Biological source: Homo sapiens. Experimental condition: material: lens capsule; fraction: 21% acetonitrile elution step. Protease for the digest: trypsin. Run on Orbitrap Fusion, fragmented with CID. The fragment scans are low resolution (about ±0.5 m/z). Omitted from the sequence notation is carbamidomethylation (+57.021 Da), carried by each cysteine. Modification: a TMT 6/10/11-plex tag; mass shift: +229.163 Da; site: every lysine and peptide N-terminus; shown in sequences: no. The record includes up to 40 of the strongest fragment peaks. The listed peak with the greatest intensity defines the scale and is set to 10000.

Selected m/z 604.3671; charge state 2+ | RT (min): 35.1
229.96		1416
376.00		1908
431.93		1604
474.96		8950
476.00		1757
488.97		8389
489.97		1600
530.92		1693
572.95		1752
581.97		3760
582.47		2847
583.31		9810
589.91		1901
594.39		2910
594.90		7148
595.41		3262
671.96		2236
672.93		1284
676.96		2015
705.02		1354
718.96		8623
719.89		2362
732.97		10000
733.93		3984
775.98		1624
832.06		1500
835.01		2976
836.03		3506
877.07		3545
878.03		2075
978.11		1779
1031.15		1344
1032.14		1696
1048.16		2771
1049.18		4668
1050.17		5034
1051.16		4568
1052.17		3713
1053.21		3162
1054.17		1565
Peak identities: y1 (376.00); b2 (431.93); y2 (474.96); y2 iso1 (476.00); b3 (530.92); y3-NH3 (572.95); y3 (589.91); prec-H2O²⁺ (594.90); y4 (676.96); a5 (705.02); b5 (732.97); b5 iso1 (733.93); y5 (775.98); b6 (832.06); y6 (877.07); y6 iso1 (878.03)
First choice: TTVSN(+0.98)VK
Est. probability: 98%
Calculated monoisotopic mass: 1206.7225 Da; Protein match: Glutathione peroxidase 3 (GPX3, P22352); Residues: 202-208; Species: Homo sapiens; Neutral mass: 1206.720 Da; Order taken from the database: none